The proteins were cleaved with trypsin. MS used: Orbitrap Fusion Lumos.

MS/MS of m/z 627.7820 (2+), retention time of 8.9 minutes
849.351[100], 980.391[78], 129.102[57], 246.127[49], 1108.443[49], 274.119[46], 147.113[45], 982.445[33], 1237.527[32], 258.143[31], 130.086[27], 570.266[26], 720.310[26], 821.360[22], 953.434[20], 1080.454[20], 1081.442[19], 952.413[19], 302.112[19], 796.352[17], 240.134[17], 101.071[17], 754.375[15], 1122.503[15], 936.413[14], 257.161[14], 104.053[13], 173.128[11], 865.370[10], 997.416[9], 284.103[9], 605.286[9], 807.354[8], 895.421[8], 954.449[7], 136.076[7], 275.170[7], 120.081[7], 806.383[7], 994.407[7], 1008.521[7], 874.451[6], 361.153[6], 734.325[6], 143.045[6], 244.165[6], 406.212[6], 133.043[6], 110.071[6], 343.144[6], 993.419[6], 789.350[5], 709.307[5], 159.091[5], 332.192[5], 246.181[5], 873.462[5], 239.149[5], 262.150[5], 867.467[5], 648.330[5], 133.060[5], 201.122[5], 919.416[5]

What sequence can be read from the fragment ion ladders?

Precursor m/z 627.7820, charge 2+, neutral mass 1253.549 Da.

Reading the y ions from the C-terminus, with water plus a proton (19.018) as the start:
y1 147.113: +128.095 = K
y2 275.170: +128.057 = Q
y3 406.212: +131.042 = M
y ion 806.383: +400.171 = an open gap
y ion 953.434: +147.051 = F
Beyond the last y ion, up to the whole peptide (MH+): 301.12 = a gap, perhaps D + W

b ladder from the N-terminus, baseline proton = 1.007:
b2 302.112: +301.105 = a gap, perhaps D + W
b4 605.286: +303.174 = a gap, perhaps F + R
b5 720.310: +115.024 = D
b6 849.351: +129.041 = E
b7 980.391: +131.040 = M
b8 1108.443: +128.052 = Q
What is left from the last b ion to MH+ less water: 128.10 = K

From b 605.286, y 806.383 and the neutral mass: 156.10 = R

These singly charged ions give only part of the sequence: <gap 301.105>FRDEMQK.

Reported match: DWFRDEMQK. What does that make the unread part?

Gap 301.105 -> DW (301.106)
Whole peptide: calculated 1253.550 Da, measured 1253.549.

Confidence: almost certain
Fragment assignments: [(101.07, "Imm-Q"), (104.05, "Imm-M"), (120.08, "Imm-F"), (129.10, "y1-18"), (130.09, "y1-17"), (147.11, "y1"), (159.09, "Imm-W"), (257.16, "y2-18"), (258.14, "y2-17"), (274.12, "a2"), (275.17, "y2"), (284.10, "b2-18"), (302.11, "b2"), (406.21, "y3"), (570.27, "y8^2+"), (605.29, "b4"), (720.31, "b5"), (789.35, "y6-17"), (806.38, "y6"), (821.36, "a6"), (849.35, "b6"), (936.41, "y7-17"), (953.43, "y7"), (980.39, "b7"), (1080.45, "a8"), (1108.44, "b8"), (1122.50, "y8-17")]